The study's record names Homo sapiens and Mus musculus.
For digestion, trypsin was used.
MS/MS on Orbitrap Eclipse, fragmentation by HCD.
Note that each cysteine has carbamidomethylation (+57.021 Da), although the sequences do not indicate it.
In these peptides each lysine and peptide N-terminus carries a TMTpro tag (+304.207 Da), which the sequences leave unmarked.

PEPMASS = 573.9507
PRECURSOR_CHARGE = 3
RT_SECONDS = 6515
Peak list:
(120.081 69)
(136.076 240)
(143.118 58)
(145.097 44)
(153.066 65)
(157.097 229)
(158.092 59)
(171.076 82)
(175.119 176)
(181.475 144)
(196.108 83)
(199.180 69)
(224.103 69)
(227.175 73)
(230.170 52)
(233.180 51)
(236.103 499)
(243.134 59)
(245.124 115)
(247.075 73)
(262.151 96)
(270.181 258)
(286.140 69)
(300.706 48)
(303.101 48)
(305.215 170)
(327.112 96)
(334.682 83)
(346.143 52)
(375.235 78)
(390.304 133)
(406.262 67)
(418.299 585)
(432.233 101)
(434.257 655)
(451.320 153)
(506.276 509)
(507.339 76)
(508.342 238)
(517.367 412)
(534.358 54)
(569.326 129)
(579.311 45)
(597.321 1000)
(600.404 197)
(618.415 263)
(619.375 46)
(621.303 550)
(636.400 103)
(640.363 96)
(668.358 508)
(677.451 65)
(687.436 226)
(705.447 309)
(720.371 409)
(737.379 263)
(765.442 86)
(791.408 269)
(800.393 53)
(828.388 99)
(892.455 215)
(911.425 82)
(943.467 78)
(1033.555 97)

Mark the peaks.
m/z 136.076: immonium Y
m/z 158.092: y(1)-NH3
m/z 175.119: y(1)
m/z 245.124: y(2)-NH3
m/z 247.075: int(DM)
m/z 262.151: y(2)
m/z 286.140: int(AVD)
m/z 305.215: intact tag
m/z 346.143: int(VDM)
m/z 375.235: y(3)
m/z 406.262: a(1)
m/z 434.257: b(1)
m/z 506.276: y(4)
m/z 569.326: a(2)
m/z 579.311: b(2)-H2O
m/z 597.321: b(2)
m/z 621.303: y(5)
m/z 640.363: a(3)
m/z 668.358: b(3)
m/z 720.371: y(6)
m/z 791.408: y(7)
m/z 800.393: a(4)
m/z 828.388: b(4)
m/z 892.455: y(8)
m/z 911.425: b(5)-H2O

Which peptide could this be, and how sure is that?
EYACTAVDMISR (99%)

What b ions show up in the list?
b1, b2, b3 and b4.